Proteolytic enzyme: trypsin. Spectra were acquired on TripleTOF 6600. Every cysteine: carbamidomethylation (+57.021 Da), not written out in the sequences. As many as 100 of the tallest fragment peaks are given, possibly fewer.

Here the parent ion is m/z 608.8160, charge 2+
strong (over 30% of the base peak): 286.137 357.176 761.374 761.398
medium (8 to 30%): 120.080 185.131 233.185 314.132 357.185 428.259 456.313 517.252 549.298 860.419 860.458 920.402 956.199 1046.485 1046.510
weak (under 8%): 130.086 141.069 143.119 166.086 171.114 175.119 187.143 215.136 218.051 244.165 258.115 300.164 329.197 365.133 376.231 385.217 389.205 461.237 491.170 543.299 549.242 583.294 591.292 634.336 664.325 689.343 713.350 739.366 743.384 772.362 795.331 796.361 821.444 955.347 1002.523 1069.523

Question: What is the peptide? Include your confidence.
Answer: AVDAVPDSSLSR
Est. probability: 99%

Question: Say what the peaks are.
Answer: y1 175.119, y5 549.298, y6 664.325, y7 761.374, y8 860.458, y10 1046.510, b2 171.114, b3 286.137, b4 357.176, y7-H2O 743.384, a2 143.119